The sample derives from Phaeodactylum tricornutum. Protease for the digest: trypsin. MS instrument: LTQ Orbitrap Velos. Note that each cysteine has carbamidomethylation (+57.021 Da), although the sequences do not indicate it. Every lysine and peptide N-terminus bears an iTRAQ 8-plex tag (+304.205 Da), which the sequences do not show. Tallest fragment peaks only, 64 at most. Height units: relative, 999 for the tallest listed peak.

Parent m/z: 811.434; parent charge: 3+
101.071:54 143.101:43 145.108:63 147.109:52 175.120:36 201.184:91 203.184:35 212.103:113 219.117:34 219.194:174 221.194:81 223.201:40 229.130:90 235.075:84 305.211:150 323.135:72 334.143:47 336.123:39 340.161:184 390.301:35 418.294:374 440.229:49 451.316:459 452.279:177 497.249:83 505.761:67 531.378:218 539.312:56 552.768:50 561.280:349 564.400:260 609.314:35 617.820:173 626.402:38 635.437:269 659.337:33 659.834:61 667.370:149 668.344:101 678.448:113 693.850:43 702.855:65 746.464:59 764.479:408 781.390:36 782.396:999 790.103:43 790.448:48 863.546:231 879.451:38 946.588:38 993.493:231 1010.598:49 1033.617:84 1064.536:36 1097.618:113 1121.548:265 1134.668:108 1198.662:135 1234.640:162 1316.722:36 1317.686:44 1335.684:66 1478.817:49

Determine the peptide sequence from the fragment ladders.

The neutral mass of the precursor (m/z 811.434, 3+) is 2431.280 Da.

The y series goes from the C-terminus, and its starting value is water plus a proton (19.018):
y1 451.316: +432.298 = K(+304.21)
y2 564.400: +113.084 = L/I
y3 635.437: +71.037 = A
y4 764.479: +129.042 = E
y5 863.546: +99.067 = V
y7 1097.618: +234.072 = perhaps M(+15.99) + S (order unknown)
y8 1198.662: +101.044 = T
Spacing between the final y ion and MH+: 1233.63 = a gap, not read here

In the b series, reading runs from the N-terminus and begins at a proton (1.007):
b1 452.279: +451.272 = F with the terminal +304.21
b2 539.312: +87.033 = S
b(n) 667.370: +128.058 = perhaps Q, or A + G (order unknown)
b(n) 782.396: +115.026 = D
b(n) 879.451: +97.055 = P
b(n) 993.493: +114.042 = N
b(n) 1121.548: +128.055 = Q
b(n) 1234.640: +113.092 = L/I
b(n) 1335.684: +101.044 = T

Partial sequence: FS[gap 128.058]DPNQLT[gap 234.072]VEALK. I and L are not distinguished.

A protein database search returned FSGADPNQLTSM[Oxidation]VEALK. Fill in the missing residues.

128.058 Da is GA, whose residues add up to 128.059.
234.072 Da is SM[Oxidation], whose residues add up to 234.067.
Its calculated mass is 2431.288 Da, and the precursor gives 2431.280.

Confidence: 99%
Identified fragments:
m/z 101.071: Imm-Q
m/z 212.103: PN internal
m/z 235.075: SM[Oxidation] internal
m/z 305.211: intact tag
m/z 334.143: SM[Oxidation]V internal
m/z 336.123: TSM[Oxidation] internal
m/z 340.161: PNQ internal
m/z 451.316: y1
m/z 452.279: b1
m/z 539.312: b2
m/z 564.400: y2
m/z 635.437: y3
m/z 667.370: b4
m/z 746.464: y4-H2O
m/z 764.479: y4
m/z 782.396: b5
m/z 790.103: precursor-CH4SO(3+)
m/z 863.546: y5
m/z 879.451: b6
m/z 946.588: y6-CH4SO
m/z 993.493: b7
m/z 1033.617: y7-CH4SO
m/z 1097.618: y7
m/z 1121.548: b8
m/z 1134.668: y8-CH4SO
m/z 1198.662: y8
m/z 1234.640: b9
m/z 1335.684: b10